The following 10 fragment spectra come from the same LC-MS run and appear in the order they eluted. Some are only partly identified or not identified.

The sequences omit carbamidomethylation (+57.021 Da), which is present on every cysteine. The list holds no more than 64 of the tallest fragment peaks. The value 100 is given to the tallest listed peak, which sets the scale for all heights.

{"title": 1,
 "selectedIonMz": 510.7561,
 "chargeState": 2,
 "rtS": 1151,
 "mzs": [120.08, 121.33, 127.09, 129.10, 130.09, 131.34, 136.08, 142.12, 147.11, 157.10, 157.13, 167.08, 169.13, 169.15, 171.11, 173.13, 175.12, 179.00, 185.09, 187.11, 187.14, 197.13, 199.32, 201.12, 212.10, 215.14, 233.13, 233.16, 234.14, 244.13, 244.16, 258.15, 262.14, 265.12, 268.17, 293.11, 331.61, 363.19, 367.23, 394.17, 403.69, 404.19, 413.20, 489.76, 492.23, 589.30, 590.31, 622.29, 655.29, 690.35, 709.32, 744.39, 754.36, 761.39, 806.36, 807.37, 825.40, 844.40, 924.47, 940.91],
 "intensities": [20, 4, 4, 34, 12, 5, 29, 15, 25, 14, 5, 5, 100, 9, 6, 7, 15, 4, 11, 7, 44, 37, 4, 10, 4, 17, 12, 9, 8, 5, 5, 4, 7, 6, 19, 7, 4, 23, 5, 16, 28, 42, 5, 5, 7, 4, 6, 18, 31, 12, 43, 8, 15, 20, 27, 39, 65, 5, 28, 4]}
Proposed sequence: ITPSIDCSK
ID confidence: 90%
Alternative assignments: n/a
Peak assignments:
* 147.11 = y1 +K
* 234.14 = y2 +S
* 394.17 = y3 +C
* 622.29 = y5 +ID
* 709.32 = y6 +S
* 806.36 = y7 +P
* 403.69 = y7(2+)
* 215.14 = b2 +IT
* 129.10 = y1-H2O
* 130.09 = y1-NH3
* 197.13 = b2-H2O
* 187.14 = a2
* 413.20 = int PSID

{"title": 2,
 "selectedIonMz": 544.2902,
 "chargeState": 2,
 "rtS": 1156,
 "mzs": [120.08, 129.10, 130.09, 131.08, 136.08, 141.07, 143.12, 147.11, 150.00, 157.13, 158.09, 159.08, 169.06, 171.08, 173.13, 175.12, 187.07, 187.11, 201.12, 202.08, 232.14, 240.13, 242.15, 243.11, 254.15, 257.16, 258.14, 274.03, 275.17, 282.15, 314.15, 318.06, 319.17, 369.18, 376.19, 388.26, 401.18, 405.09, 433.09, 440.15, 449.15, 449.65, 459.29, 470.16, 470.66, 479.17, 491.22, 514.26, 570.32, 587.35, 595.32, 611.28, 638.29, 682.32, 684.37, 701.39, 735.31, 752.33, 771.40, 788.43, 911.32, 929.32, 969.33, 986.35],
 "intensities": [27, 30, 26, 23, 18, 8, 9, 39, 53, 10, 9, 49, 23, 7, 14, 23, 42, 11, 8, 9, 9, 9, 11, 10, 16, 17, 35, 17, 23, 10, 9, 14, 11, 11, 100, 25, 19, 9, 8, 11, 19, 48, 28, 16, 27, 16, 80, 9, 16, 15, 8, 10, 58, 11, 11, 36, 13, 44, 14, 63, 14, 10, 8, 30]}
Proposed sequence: EGLSNQALQK
ID confidence: 99%
Alternative assignments: n/a
Peak assignments:
* 147.11 = y1 +K
* 275.17 = y2 +Q
* 388.26 = y3 +L
* 459.29 = y4 +A
* 587.35 = y5 +Q
* 701.39 = y6 +N
* 788.43 = y7 +S
* 187.07 = b2 +EG
* 129.10 = y1-H2O
* 130.09 = y1-NH3
* 257.16 = y2-H2O
* 258.14 = y2-NH3
* 570.32 = y5-NH3
* 684.37 = y6-NH3
* 771.40 = y7-NH3
* 169.06 = b2-H2O
* 282.15 = b3-H2O
* 369.18 = b4-H2O
* 611.28 = b6-H2O
* 682.32 = b7-H2O
* 159.08 = a2
* 314.15 = int NQA
* 401.18 = int SNQA

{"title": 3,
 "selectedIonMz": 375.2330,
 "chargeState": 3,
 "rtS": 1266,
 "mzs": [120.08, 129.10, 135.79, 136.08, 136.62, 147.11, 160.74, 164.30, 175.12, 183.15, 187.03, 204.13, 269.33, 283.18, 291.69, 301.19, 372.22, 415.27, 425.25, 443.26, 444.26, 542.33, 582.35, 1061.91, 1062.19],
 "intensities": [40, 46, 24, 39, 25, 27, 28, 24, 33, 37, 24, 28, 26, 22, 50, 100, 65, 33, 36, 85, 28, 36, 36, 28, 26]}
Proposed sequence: KGASVVPIAPGK
ID confidence: 99%
Alternative assignments: n/a
Peak assignments:
* 147.11 = y1 +K
* 204.13 = y2 +G
* 301.19 = y3 +P
* 372.22 = y4 +A
* 291.69 = y6(2+) +PI
* 443.26 = b5
* 542.33 = b6 +V
* 129.10 = y1-H2O
* 283.18 = y3-H2O
* 120.08 = b3-H2O(2+)
* 425.25 = b5-H2O
* 415.27 = a5

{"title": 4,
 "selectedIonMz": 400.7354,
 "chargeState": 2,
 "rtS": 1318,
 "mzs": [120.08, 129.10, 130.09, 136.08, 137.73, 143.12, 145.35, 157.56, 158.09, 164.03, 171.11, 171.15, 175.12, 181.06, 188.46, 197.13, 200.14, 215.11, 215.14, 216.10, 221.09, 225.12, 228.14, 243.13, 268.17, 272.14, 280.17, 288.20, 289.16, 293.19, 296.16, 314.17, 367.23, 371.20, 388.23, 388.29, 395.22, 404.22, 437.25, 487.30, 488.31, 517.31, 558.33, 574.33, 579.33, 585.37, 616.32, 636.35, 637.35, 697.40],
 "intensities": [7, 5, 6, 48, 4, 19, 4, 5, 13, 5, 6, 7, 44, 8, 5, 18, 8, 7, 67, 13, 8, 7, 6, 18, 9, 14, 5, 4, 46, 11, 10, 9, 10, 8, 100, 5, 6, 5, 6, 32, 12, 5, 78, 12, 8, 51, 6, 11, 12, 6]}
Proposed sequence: ELAVVGGR
ID confidence: 90%
Alternative assignments: n/a
Peak assignments:
* 175.12 = y1 +R
* 289.16 = y3 +GG
* 388.23 = y4 +V
* 487.30 = y5 +V
* 558.33 = y6 +A
* 243.13 = b2 +EL
* 314.17 = b3 +A
* 158.09 = y1-NH3
* 215.11 = y2-NH3
* 272.14 = y3-NH3
* 371.20 = y4-NH3
* 225.12 = b2-H2O
* 296.16 = b3-H2O
* 395.22 = b4-H2O
* 215.14 = a2
* 143.12 = int AV-CO
* 171.11 = int AV

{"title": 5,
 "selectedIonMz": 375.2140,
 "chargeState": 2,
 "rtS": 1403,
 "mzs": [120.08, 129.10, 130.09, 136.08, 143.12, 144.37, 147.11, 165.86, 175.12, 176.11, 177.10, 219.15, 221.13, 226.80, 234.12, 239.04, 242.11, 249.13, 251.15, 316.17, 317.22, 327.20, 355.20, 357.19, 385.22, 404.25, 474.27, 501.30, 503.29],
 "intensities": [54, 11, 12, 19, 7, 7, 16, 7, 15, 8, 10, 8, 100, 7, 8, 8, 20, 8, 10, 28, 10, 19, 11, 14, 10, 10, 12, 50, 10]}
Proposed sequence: TFPSGIK
ID confidence: 55%
Alternative assignments: n/a
Peak assignments:
* 147.11 = y1 +K
* 317.22 = y3 +GI
* 404.25 = y4 +S
* 501.30 = y5 +P
* 251.15 = y5(2+)
* 249.13 = b2 +TF
* 129.10 = y1-H2O
* 130.09 = y1-NH3
* 221.13 = a2
* 242.11 = int PSG
* 120.08 = imm(F)

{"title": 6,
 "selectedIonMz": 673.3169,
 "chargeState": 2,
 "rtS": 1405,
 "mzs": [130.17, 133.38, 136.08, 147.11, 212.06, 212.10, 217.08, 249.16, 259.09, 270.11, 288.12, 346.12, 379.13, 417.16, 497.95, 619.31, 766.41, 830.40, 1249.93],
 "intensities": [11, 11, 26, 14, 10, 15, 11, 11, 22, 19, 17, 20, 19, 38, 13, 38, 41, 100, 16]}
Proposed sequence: ASEEVPNPDLM[Oxidation]K
ID confidence: 90%
Alternative assignments: n/a
Peak assignments:
* 147.11 = y1 +K
* 619.31 = y5
* 830.40 = y7 +PN
* 288.12 = b3 +ASE
* 417.16 = b4 +E
* 766.41 = y7-CH4SO
* 270.11 = b3-H2O
* 212.10 = int PN
* 217.08 = int SE
* 259.09 = int EE

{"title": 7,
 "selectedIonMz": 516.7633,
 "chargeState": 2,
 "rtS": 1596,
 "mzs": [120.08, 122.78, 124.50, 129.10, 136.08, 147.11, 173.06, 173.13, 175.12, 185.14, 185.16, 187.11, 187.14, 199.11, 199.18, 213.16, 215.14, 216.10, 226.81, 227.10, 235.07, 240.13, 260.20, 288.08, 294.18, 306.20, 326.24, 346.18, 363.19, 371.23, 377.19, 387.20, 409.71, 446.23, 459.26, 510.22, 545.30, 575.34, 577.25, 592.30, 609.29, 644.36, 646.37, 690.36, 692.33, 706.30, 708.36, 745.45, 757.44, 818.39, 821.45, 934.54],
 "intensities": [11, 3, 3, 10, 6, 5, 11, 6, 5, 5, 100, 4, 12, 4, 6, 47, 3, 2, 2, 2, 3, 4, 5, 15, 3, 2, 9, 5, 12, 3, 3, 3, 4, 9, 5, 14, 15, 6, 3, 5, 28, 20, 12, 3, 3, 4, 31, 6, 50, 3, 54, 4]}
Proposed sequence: DGDVASVELK
ID confidence: 90%
Alternative assignments: n/a
Peak assignments:
* 147.11 = y1 +K
* 260.20 = y2 +L
* 575.34 = y5 +SVE
* 646.37 = y6 +A
* 745.45 = y7 +V
* 173.06 = b2 +DG
* 288.08 = b3 +D
* 129.10 = y1-H2O
* 371.23 = y3-H2O

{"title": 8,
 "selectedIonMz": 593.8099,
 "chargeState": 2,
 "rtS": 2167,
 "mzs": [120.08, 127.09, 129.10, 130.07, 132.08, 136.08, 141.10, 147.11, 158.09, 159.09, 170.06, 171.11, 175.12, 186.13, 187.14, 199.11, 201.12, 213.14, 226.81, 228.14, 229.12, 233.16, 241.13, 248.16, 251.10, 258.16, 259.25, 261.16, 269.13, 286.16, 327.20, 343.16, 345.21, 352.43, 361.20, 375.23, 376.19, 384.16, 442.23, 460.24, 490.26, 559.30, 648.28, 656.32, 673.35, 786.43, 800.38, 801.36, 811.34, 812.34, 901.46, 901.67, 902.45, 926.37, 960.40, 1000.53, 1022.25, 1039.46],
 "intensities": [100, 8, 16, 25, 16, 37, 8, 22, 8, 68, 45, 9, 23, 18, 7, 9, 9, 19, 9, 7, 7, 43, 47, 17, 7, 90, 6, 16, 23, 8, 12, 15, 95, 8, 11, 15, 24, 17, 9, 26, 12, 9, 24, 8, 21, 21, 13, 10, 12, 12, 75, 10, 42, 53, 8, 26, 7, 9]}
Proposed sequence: WVDLNVDPTK
ID confidence: 99%
Alternative assignments: n/a
Peak assignments:
* 147.11 = y1 +K
* 248.16 = y2 +T
* 345.21 = y3 +P
* 460.24 = y4 +D
* 673.35 = y6 +NV
* 786.43 = y7 +L
* 901.46 = y8 +D
* 1000.53 = y9 +V
* 286.16 = b2 +WV
* 129.10 = y1-H2O
* 327.20 = y3-H2O
* 442.23 = y4-H2O
* 656.32 = y6-NH3
* 258.16 = a2
* 343.16 = int DLN
* 159.09 = imm(W)

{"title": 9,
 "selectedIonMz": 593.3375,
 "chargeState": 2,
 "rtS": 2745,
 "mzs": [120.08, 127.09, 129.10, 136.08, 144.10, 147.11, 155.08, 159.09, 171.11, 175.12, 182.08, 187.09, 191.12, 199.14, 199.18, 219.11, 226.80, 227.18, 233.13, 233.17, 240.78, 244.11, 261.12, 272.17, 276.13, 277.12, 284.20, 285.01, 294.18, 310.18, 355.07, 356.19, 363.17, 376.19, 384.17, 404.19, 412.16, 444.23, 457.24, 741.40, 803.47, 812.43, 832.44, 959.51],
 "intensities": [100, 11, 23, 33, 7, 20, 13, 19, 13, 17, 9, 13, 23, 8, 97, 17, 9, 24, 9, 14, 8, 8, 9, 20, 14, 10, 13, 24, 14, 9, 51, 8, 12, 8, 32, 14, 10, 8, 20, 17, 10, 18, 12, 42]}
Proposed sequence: LIFANAVYFK
ID confidence: 90%
Alternative assignments: n/a
Peak assignments:
* 147.11 = y1 +K
* 294.18 = y2 +F
* 457.24 = y3 +Y
* 741.40 = y6 +NAV
* 812.43 = y7 +A
* 959.51 = y8 +F
* 227.18 = b2 +LI
* 129.10 = y1-H2O
* 199.18 = a2
* 171.11 = int AV
* 191.12 = int FA-CO
* 219.11 = int FA
* 404.19 = int FANA
* 120.08 = imm(F)
* 136.08 = imm(Y)

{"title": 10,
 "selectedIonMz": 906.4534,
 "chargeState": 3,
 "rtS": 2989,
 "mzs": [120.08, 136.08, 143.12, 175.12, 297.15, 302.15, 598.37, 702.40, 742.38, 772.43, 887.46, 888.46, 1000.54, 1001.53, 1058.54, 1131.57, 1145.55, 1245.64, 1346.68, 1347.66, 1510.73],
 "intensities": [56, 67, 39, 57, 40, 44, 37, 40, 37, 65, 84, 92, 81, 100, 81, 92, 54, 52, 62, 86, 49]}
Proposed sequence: unidentified

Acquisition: The sample was obtained from Olea europaea subsp. europaea. Experimental condition: strain: cultivar Galega vulgar, embryogenic line; material: conditioned culture medium (secretome). The protein sample was treated with trypsin for digestion. The mass spectrometer was Orbitrap Exploris 240.